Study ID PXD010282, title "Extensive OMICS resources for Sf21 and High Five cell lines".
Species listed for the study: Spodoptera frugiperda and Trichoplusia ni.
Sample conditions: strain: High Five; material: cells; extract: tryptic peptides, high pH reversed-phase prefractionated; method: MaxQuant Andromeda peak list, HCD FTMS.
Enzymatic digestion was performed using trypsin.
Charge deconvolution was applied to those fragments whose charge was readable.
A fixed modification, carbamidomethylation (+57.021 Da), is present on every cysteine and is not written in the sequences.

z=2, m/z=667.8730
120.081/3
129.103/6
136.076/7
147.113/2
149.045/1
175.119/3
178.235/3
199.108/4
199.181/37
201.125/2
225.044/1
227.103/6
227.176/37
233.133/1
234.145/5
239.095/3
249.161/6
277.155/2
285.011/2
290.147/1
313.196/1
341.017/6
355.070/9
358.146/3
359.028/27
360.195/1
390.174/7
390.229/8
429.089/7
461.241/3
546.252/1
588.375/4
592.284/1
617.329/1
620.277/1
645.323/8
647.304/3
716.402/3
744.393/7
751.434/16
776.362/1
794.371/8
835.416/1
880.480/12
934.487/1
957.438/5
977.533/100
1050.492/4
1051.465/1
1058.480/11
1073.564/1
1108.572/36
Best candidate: LIMPEYVVGVSK
Estimated confidence: secure
Modified residues: none; Molecular formula: C62H103N13O17S; Theoretical neutral mass: 1333.7316 Da; Source protein: U5 small nuclear ribonucleoprotein TSSC4 (LOC113501256, A0A7E5WBR2); Position in protein: 163-174; Species: Trichoplusia ni; Precursor neutral mass: 1333.731 Da; Order taken from the database: V7-V10
Ions assigned: y1 = 147.11; y2 = 234.15; y6 = 588.38; y7 = 751.43; y8 = 880.48; y9 = 977.53; y10 = 1108.57; b2 = 227.18; y1-H2O = 129.10; a2 = 199.18; PE-CO internal = 199.11; PE internal = 227.10; MPE internal = 358.15; PEYVVG internal = 645.32; imm Y = 136.08